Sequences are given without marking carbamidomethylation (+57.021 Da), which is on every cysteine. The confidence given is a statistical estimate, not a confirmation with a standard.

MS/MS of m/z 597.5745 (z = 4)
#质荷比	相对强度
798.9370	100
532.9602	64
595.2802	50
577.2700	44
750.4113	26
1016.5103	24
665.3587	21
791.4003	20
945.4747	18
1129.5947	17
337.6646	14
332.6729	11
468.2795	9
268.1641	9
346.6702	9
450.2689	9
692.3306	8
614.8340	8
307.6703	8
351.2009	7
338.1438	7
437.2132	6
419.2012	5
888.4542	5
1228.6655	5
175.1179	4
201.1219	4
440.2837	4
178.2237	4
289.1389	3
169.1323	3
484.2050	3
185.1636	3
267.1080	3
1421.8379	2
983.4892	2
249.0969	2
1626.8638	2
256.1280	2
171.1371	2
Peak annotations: y1 175.1179, int TV 201.1219, b2-H2O 249.0969, int ASP 256.1280, b2 267.1080, int PGL 268.1641, b6-H2O++ 289.1389, b7-H2O++ 337.6646, b3 338.1438, b7++ 346.6702, int PVPG 351.2009, b4-H2O 419.2012, b4 437.2132, int PGLTV 468.2795, y15+++ 532.9602, b6-H2O 577.2700, b6 595.2802, y11++ 614.8340, y12++ 665.3587, b7 692.3306, b16++ 750.4113, b8 791.4003, y15++ 798.9370, b9 888.4542, b10 945.4747, y9 1016.5103, y10 1129.5947, y11 1228.6655
Candidate peptides:
1. EHAVASPVPGLTVIAGGKYTTYR [very high]
Modified residues: none
Intensity explained: 90%
Bond coverage: 14 of 22
Precursor neutral mass: 2386.269 Da
Order not shown by the fragments: E1-H2, A5-S6, A15-G16, G17-Y22

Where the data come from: The sample derives from Mycolicibacterium smegmatis. Sample details: material: cells; genotype: CarD-FLAG; treatment: anhydrotetracycline induction; dose: 1 ng/mL anhydrotetracycline; time: exponential phase (6 h); medium: Middlebrook 7H9 with 0.2% glycerol and 0.05% Tween 80; extract: anti-FLAG immunoprecipitation eluate. The protease used was trypsin. Acquisition: HCD on Orbitrap Fusion Lumos.